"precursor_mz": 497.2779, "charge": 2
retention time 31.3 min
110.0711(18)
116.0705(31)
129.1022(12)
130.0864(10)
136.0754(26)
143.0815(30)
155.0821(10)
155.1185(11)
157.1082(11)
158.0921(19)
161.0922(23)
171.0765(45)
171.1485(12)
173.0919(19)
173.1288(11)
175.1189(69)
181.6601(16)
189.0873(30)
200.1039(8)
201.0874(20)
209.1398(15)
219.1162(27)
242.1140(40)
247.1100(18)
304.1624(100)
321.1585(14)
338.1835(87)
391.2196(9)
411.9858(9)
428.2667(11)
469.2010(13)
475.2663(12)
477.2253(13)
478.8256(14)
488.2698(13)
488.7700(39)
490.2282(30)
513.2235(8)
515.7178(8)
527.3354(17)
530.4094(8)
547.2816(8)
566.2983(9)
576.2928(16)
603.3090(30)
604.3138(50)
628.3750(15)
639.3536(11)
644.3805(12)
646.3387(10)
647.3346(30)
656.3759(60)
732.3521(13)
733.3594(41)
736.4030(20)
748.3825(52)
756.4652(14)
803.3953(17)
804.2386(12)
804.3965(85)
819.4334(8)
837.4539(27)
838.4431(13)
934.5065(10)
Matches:
1. RTAVVEYR, probability 99%
Modified residues: none | Bonds covered: 6 of 7 | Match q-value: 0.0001 | From protein: Mycolipanoate synthase (msl3, A0A089QRB9) | Position in protein: 1390-1397 | Species: Mycobacterium tuberculosis | Observed mass: 992.541 Da | Stretches of unproven order: A3-V4
Ions assigned: y1 (175.1189) | y2 (338.1835) | y4 (566.2983) | y6 (736.4030) | y7 (837.4539) | b4 (428.2667) | b5 (527.3354) | b6 (656.3759) | b7 (819.4334) | y1-H2O (157.1082) | y1-NH3 (158.0921) | y2-NH3 (321.1585) | b6-NH3 (639.3536) | precursor-H2O++ (488.2698) | precursor-NH3++ (488.7700) | immonium Y (136.0754)
Looks chimeric with: STAELADER (2+, m/z 496.24): b2 (189.0873) | y2 (304.1624) | y4 (490.2282) | y5 (603.3090) | y6 (732.3521) | y7 (803.3953)

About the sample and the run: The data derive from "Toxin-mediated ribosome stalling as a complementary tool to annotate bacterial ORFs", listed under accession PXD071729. The sample originates from Mycobacterium tuberculosis H37Rv. Proteins were subjected to digestion with trypsin. These spectra were measured on Orbitrap Eclipse.